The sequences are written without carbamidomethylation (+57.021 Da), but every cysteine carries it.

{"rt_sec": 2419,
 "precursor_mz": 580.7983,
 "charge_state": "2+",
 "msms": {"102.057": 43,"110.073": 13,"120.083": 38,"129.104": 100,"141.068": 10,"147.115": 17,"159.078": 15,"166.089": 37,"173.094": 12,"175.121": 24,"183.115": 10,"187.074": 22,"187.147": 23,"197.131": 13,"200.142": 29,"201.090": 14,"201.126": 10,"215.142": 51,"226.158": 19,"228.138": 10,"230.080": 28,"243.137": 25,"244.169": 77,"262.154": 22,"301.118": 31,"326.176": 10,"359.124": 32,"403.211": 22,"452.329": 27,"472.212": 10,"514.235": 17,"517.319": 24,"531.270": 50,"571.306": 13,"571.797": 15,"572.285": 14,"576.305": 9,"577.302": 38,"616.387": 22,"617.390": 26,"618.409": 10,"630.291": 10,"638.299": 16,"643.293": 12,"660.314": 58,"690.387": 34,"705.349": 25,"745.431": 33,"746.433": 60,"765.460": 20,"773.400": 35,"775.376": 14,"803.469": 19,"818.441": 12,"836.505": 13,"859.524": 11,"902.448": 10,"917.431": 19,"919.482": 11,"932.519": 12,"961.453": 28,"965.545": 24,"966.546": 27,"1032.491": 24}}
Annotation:
ion	m/z
y(1) +K	147.12
y(2) +P	244.17
y(6)	775.38
y(7) +W	961.45
y(8) +A	1032.49
b(2) +KA	200.14
b(5) +WED	630.29
b(7) +WT	917.43
y(1)-H2O	129.10
b(2)-NH3	183.12
precursor-H2O 2+	571.80
precursor-NH3 2+	572.29
imm. E	102.06
Ranking:
1. KAWEDWTPK [0.99]
Elemental formula: C55H77N13O15; Monoisotopic mass: 1159.5662 Da; Mass error: +13.6 ppm; Cleavages seen: 6 of 8; From protein: Foldase protein PrsA (prsA, A0AAW8RA13); Protein's organism: Carnobacterium divergens; Neutral mass: 1159.582 Da; Residues the ladder does not order: E4-D5, W6-T7
Apparently also in the isolation window: KPILPSEAELEQNNR/3 at m/z 579.98, with y(1) 175.12, b(2) 226.16, y(3) 403.21, b(4) 452.33, y(4) 531.27, y(5) 660.31, b(7) 765.46, y(6) 773.40, y(7) 902.45, b(9) 965.55

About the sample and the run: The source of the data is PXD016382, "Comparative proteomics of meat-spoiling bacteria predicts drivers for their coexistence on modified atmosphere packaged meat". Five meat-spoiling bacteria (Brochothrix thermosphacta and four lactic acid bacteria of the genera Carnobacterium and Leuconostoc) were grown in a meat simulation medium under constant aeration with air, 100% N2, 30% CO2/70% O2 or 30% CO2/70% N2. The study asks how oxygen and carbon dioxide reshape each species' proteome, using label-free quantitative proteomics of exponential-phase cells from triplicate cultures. Conditions of this sample: material: bacterial cells; medium: meat simulation medium; time: exponential growth phase. The peptides come from proteins digested with trypsin. The instrument in this experiment was Q Exactive HF-X; ions were fragmented by HCD.